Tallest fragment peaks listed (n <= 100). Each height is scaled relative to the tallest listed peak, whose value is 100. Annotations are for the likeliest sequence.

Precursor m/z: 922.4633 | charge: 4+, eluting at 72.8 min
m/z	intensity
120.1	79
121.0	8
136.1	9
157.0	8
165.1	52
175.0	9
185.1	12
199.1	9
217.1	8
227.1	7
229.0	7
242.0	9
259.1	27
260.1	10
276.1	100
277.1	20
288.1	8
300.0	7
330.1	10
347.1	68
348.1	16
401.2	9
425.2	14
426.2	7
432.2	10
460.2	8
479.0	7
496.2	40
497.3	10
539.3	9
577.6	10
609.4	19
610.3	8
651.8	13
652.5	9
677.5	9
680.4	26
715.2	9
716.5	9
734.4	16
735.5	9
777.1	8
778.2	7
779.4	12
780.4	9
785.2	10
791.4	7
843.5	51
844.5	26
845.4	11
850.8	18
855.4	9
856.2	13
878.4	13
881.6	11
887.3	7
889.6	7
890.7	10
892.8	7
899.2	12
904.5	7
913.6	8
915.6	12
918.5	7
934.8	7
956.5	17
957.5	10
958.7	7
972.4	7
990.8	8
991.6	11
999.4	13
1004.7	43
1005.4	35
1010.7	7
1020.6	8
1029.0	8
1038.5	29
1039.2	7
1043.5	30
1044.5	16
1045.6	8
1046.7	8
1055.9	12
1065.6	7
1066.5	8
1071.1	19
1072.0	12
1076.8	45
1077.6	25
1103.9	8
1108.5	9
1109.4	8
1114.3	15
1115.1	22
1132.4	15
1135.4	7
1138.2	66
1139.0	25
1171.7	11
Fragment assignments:
175.0  y1 +R
425.2  y3 +HL
496.2  y4 +A
609.4  y5 +I
680.4  y6 +A
843.5  y7 +Y
956.5  y8 +I
1043.5  y9 +S
716.5  y12^2 +EMQ
972.4  y25^3
1004.7  y26^3 +P
1076.8  y28^3 +DT
1138.2  y30^3 +AI
276.1  b2 +FQ
347.1  b3 +A
460.2  b4 +I
259.1  b2-NH3
330.1  b3-NH3
432.2  a4
288.1  y2 or b5^2
1038.5  b10-H2O or y27^3
120.1  immonium F
136.1  immonium Y
497.3  y4 iso1
610.3  y5 iso1
844.5  y7 iso1
957.5  y8 iso1
1044.5  y9 iso1
ID: FQAIDTPGILDRPTEEMNNIEMQSIYAIAHLR (confident, 99%)
Chemical formula: C161H256N44O51S2 | Calculated monoisotopic mass: 3685.8233 Da | Error: +0.2 ppm | Cleavages seen: 14 of 31 | Neutral mass: 3685.824 Da

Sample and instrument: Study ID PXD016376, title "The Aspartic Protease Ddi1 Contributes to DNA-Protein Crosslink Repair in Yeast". The material is from Saccharomyces cerevisiae. Experimental condition: material: chromatin fraction. The protease used was trypsin. Instrument: Orbitrap Fusion (fragmentation by HCD). Expect fragment mass errors of up to 0.5 m/z.